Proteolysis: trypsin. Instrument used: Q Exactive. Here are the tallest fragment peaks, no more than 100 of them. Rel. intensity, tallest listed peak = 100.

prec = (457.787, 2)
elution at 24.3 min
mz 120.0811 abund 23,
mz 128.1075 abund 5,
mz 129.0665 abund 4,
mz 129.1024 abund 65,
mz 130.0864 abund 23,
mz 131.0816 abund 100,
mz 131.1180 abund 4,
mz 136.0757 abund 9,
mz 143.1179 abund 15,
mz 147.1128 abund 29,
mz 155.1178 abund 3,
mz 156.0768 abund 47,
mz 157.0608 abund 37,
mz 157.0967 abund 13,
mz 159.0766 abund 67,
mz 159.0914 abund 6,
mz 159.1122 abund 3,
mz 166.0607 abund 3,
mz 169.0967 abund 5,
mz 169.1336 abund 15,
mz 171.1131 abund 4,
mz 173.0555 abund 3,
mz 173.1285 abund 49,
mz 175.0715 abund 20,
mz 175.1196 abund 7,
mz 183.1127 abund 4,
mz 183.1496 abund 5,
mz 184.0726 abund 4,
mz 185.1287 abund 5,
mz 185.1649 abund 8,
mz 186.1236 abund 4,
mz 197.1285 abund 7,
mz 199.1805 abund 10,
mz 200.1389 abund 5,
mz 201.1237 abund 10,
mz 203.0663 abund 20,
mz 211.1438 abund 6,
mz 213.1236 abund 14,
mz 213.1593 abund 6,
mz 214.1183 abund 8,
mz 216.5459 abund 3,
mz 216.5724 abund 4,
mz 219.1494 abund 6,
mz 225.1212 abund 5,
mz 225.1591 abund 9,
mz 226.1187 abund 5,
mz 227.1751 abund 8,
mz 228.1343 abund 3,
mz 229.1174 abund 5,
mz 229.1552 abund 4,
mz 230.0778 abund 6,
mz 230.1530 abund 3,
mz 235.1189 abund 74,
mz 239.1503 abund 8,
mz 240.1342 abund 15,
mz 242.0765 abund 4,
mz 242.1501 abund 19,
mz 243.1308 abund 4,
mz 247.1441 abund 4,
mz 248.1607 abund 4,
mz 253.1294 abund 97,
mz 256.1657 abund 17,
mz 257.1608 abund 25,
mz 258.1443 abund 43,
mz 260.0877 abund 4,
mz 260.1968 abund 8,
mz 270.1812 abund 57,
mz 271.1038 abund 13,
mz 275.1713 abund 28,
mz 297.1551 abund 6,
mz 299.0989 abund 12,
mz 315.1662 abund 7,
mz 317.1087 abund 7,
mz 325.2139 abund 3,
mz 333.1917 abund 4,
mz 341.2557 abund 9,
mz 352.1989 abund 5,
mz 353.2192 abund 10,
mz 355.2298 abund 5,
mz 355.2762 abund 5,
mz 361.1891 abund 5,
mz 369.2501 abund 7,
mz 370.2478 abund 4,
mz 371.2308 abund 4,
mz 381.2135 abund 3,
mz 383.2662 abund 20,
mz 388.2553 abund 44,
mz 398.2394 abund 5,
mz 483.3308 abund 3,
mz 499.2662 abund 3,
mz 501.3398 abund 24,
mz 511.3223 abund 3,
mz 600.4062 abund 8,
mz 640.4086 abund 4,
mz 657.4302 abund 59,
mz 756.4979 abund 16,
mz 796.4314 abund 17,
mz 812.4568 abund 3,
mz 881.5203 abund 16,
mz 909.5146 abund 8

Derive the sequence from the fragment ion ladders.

A precursor at m/z 457.787 with charge 2+ means a neutral mass of 913.559 Da.

y ions, from the C-terminus, starting at water plus a proton (19.018):
y1 147.1128: +128.0950 = K
y2 275.1713: +128.0585 = Q
y3 388.2553: +113.0840 = L/I
y4 501.3398: +113.0845 = L/I
y5 600.4062: +99.0664 = V
y6 657.4302: +57.0240 = G
y7 756.4979: +99.0677 = V
Subtracting the last y ion from MH+: 158.07 = a gap (could be A + S, or G + T, in either order)

We read the b series from the N-terminus, starting from a proton (1.007):
b2 159.0766: +158.0693 = a gap (could be A + S, or G + T, in either order)
b3 258.1443: +99.0677 = V
b4 315.1662: +57.0219 = G
b? 640.4086: +325.2424 = a gap of unknown composition
Gap from the last b ion to MH+ - H2O: 256.15 = a gap (could be K + Q, in either order)

What the steps support is [gap 158.0693]VGVLLQK; they leave the rest open. Each L may be isoleucine.

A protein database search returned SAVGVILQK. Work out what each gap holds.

SA accounts for the 158.0693 gap (calc. 158.069).
Peptide mass: 913.560 Da (calculated).

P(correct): 99%
Labelled peaks: y1-H2O (129.10) | y1-NH3 (130.09) | a2 (131.08) | y1 (147.11) | b2 (159.08) | internal-AVG (228.13) | a3 (230.15) | b3-H2O (240.13) | internal-VGV (256.17) | y2-H2O (257.16) | b3 (258.14) | internal-GVI (270.18) | y2 (275.17) | b4-H2O (297.16) | b4 (315.17) | internal-VGVI (369.25) | y3-H2O (370.25) | y3-NH3 (371.23) | internal-GVIL (383.27) | y3 (388.26) | y4-H2O (483.33) | y4 (501.34) | y5 (600.41) | b7 (640.41) | y6 (657.43) | y7 (756.50)